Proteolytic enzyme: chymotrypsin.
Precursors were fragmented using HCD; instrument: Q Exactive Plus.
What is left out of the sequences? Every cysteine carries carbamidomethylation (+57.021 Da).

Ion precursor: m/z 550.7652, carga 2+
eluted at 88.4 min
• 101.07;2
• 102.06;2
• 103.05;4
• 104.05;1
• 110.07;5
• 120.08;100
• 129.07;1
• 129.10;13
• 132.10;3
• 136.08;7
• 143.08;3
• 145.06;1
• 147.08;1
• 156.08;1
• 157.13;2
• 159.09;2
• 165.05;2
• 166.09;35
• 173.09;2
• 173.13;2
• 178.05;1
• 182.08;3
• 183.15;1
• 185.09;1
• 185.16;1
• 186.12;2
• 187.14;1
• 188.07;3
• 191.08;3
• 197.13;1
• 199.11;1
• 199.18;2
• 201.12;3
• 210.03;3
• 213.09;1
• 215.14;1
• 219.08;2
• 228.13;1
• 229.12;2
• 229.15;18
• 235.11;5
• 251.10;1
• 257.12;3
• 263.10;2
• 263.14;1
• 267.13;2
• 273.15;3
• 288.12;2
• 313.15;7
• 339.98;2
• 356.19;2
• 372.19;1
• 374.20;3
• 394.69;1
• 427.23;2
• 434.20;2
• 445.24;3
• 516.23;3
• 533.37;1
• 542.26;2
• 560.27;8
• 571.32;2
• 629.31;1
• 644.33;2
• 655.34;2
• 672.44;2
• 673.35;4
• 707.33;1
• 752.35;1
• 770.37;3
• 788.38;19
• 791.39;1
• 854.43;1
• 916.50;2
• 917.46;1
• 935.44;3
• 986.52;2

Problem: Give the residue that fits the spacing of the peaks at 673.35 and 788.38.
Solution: The peaks are 115.03 apart, matching aspartate (D) with residue mass 115.03.

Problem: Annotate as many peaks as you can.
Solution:
ion	m/z
Imm-F	120.08
b2	145.06
y1	166.09
int TA	173.09
int GK	186.12
int DL-CO	201.12
int DL	229.12
int DF-CO	235.11
int DF	263.10
b3	273.15
int TAD	288.12
y2	313.15
b4-H2O	356.19
b4	374.20
b8²⁺	394.69
b5-H2O	427.23
b5	445.24
precursor-NH3²⁺	542.26
b6	560.27
b7-H2O	655.34
b7	673.35
b8-H2O	770.37
b8	788.38
b9	935.44

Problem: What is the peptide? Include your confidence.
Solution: SGKTADLDFF
Estimated confidence: 99%
Next best: none found

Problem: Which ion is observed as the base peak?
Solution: Peak at m/z 120.08, assigned Imm-F: the immonium ion of phenylalanine.

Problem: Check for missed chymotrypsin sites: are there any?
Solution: The number of missed sites is 2: after L7 and F9.

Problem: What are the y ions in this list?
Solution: y1 and y2.

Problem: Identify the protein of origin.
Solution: Microtubule-associated protein 1A (MAP1A, P78559), residues 2703 to 2712.